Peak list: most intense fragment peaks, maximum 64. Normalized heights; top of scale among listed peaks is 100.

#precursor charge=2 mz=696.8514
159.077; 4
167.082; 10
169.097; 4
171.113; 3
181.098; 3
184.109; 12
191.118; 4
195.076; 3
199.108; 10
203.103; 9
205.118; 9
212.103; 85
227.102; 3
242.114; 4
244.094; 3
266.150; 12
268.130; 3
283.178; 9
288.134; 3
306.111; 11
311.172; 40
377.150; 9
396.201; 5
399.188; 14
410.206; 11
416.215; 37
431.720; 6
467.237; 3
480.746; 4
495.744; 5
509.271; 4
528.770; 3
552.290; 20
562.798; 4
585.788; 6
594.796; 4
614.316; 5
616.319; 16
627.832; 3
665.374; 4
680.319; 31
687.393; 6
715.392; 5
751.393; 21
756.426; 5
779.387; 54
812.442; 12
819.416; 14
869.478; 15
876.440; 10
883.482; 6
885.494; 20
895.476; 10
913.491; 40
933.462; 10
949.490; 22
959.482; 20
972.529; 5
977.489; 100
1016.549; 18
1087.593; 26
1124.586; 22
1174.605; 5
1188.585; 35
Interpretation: TGM(ox)AFRVPTPNVS [confident]
Calculated monoisotopic mass: 1391.6867 Da | Matched intensity: 78% | Cleavages seen: 9 of 12 | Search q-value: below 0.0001 | Observed mass: 1391.688 Da
Identified fragments: b2 (159.077) | internal PT-CO (171.113) | internal PT-H2O (181.098) | internal PN-CO (184.109) | internal PT (199.108) | y2 (205.118) | internal PN (212.103) | b3-CH4SO (242.114) | b3 (306.111) | internal PNV (311.172) | b4 (377.150) | y4-NH3 (399.188) | internal PTPN (410.206) | y4 (416.215) | internal PTPNV (509.271) | b10-H2O²⁺ (528.770) | b11-H2O²⁺ (585.788) | b11²⁺ (594.796) | y6 (614.316) | b6-CH4SO (616.319) | b6 (680.319) | b7-CH4SO (715.392) | a7 (751.393) | b7 (779.387) | b8-CH4SO (812.442) | y8 (869.478) | b8 (876.440) | b9-CH4SO (913.491) | a9 (949.490) | b9-H2O (959.482) | b9 (977.489) | y9 (1016.549) | y10 (1087.593) | b11-CH4SO (1124.586) | b11 (1188.585)

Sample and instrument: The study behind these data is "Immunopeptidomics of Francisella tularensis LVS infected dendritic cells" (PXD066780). Proteolytic digestion was not part of the sample preparation. Measurements were performed with Q Exactive as the instrument.